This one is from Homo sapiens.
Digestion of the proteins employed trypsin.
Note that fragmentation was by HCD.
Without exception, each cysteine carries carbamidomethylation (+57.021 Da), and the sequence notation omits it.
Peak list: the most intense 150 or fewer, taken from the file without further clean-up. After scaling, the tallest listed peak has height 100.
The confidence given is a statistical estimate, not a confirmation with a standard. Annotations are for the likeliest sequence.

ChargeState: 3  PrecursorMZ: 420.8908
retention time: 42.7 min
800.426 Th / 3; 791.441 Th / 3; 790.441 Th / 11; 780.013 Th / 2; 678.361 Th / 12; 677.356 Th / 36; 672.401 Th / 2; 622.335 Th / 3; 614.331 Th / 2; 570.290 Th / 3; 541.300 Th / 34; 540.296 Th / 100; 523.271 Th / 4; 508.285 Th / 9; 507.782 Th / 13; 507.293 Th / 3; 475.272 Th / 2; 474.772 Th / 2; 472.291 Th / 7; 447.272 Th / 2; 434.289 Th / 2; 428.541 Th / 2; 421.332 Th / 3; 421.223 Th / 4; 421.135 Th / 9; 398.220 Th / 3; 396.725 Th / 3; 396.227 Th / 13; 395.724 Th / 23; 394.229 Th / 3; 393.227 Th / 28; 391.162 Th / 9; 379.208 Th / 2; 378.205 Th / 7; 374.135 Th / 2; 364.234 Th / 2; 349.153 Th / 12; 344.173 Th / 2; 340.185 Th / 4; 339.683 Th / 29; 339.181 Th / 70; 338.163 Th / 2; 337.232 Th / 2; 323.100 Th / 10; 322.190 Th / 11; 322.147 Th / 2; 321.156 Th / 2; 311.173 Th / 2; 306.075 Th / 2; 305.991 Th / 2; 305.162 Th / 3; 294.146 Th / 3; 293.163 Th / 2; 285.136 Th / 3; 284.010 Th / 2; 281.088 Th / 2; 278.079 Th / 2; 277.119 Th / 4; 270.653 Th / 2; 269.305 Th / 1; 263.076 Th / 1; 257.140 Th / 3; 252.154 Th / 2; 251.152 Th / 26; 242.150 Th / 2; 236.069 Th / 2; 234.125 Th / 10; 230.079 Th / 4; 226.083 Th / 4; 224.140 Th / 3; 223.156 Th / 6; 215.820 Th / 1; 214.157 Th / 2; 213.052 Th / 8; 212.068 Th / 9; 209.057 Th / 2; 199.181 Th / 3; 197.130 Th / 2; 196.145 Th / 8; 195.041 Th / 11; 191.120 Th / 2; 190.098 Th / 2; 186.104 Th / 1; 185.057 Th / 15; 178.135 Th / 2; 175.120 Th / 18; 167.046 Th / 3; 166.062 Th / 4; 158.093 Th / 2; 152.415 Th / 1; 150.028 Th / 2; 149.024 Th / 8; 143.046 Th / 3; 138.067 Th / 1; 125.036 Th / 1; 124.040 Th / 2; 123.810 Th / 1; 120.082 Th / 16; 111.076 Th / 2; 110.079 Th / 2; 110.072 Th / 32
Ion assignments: 110.072: imm H; 111.076: imm H isotope; 120.082: imm F; 158.093: y1-NH3; 175.120: y1; 212.068: b2-H2O; 213.052: b2-NH3; 214.157: QL-CO internal; 223.156: LH-CO internal; 230.079: b2; 242.150: QL internal; 251.152: LH internal; 252.154: LH internal isotope; 257.140: HF-CO internal; 270.653: y4 2+; 285.136: HF internal; 305.162: y2-NH3; 322.190: y2; 339.181: y5 2+; 339.683: y5 2+ isotope; 340.185: y5 2+ 2nd isotope; 364.234: LLH internal; 393.227: y3; 394.229: y3 isotope; 395.724: y6 2+; 396.227: y6 2+ isotope; 396.725: y6 2+ 2nd isotope; 398.220: LHF internal; 507.782: y8-NH3 2+; 508.285: y8-NH3 2+ isotope; 523.271: y4-NH3; 540.296: y4; 541.300: y4 isotope; 677.356: y5; 678.361: y5 isotope; 790.441: y6; 791.441: y6 isotope
ID: N[Deamidated]NQLLHFAFR, probability 60% / NN[Deamidated]QLLHFAFR, probability 35%
Positional isomers that this scan does not fully resolve.
Organism: Homo sapiens